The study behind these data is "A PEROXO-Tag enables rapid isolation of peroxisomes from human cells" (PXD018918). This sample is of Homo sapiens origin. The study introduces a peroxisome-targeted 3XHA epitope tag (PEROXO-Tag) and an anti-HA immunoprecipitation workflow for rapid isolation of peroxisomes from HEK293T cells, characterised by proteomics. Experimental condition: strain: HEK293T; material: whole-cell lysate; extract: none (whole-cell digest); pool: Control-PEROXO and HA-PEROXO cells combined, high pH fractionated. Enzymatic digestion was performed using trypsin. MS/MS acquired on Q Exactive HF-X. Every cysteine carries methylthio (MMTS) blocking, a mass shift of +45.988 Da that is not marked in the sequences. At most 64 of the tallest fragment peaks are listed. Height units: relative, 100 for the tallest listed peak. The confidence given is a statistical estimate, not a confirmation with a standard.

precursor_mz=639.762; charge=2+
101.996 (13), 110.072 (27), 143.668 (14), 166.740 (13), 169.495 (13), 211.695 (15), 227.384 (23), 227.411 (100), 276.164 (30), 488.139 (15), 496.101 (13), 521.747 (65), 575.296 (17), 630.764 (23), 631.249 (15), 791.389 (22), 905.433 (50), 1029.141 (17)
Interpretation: CSHNTEVGETR [highly likely]
Formula: C48H79N17O20S2 | Calculated mass: 1277.5129 Da | Intensity explained: 51% | Bond coverage: 4 of 10 | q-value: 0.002 | Protein: HMG box transcription factor BBX (BBX, Q8WY36) | Position in protein: 874-884 | Precursor neutral mass: 1277.509 Da
Assigned peaks: y9^2 at 521.75 | y8 at 905.43 | y2 at 276.16 | Imm-H at 110.07 | precursor-H2O^2 at 630.76 | y7 at 791.39 | b4 at 488.14 | precursor-NH3^2 at 631.25